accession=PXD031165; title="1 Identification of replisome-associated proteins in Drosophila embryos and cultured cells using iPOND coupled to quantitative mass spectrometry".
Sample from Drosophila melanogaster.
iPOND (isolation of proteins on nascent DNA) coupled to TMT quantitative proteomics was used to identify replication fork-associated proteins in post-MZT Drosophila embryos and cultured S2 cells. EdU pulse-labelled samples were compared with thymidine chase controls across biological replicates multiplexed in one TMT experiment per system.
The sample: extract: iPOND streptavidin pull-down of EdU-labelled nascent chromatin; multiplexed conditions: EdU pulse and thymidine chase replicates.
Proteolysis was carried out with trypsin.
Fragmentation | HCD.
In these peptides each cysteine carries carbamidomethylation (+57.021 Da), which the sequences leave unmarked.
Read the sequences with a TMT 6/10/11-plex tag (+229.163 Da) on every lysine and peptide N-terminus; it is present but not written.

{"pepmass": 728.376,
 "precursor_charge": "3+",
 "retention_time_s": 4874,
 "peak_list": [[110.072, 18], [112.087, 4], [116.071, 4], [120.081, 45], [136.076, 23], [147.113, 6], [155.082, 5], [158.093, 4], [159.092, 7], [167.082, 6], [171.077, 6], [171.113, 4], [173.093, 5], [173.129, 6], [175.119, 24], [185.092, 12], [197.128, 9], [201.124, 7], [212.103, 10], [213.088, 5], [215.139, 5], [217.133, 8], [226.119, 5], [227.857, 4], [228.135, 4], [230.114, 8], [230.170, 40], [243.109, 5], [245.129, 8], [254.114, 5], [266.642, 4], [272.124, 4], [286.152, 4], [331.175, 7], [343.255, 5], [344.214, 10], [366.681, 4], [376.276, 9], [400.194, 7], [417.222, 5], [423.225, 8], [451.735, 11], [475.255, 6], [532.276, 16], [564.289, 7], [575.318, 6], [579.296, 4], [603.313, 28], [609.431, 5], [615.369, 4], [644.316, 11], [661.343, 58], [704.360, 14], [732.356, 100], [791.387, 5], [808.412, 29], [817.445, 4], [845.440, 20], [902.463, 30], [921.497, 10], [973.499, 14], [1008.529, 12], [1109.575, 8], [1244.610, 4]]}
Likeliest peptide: NMGAEIGATTSLFPFNQR, very strong
Modified residues: only the fixed ones
Calculated mass: 2182.1044 Da
Ions assigned: 732.36 = b5, 661.34 = y5, 120.08 = imm. F, 230.17 = cleaved tag, 902.46 = b7, 808.41 = y6, 603.31 = b4, 175.12 = y1, 845.44 = b6, 532.28 = b3, 704.36 = a5, 973.50 = b8, 1008.53 = y8, 644.32 = y5-NH3, 212.10 = int. GAT-H2O, 344.21 = b1, 921.50 = y7, 230.11 = int. GAT, 1109.58 = y9, 217.13 = int. FP-CO, 245.13 = int. FP, 564.29 = y4, 400.19 = y3-NH3, 331.18 = y5++, 201.12 = int. SL, 575.32 = a4, 173.13 = int. SL-CO, 475.26 = b2, 791.39 = y6-NH3, 155.08 = int. AT-H2O, 417.22 = y3, 173.09 = int. AT, 243.11 = int. NQ, 112.09 = imm. R-NH3, 171.11 = int. IG, 817.45 = a6, 286.15 = y2-NH3, 158.09 = y1-NH3, 1244.61 = b11-H2O